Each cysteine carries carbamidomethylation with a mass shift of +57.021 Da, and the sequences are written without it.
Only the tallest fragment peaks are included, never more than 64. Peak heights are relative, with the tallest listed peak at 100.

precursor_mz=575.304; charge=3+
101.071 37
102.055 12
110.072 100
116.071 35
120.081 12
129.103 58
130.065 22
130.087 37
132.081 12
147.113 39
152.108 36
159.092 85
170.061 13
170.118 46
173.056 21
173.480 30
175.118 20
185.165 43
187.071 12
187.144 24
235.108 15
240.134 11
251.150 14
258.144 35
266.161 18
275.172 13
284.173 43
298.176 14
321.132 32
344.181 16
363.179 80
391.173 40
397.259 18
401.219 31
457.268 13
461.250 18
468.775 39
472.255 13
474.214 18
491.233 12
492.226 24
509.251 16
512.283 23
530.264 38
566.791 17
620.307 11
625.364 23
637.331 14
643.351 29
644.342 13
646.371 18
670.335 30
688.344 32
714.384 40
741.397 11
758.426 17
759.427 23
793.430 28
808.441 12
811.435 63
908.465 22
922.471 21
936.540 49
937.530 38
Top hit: WK(+86.04)ELAAQGELDLHK
Chance of being right: 80%
Precursor neutral mass: 1722.890 Da
Peaks accounted for: {"101.071": "Imm-Q", "102.055": "Imm-E", "110.072": "Imm-H", "129.103": "y1-H2O", "130.087": "y1-NH3", "147.113": "y1", "159.092": "Imm-W", "266.161": "y2-H2O", "284.173": "y2", "397.259": "y3", "401.219": "b2", "457.268": "K(+86.04)EL internal", "461.250": "y8-H2O^2", "512.283": "y4", "530.264": "b3", "625.364": "y5", "643.351": "b4", "714.384": "b5", "793.430": "y7-H2O", "811.435": "y7", "922.471": "y8-NH3"}

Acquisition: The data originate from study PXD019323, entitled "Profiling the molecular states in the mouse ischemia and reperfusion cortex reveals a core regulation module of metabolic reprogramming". The sample was taken from Mus musculus. Proteins were cut into peptides with trypsin. Acquired on Q Exactive Plus with HCD.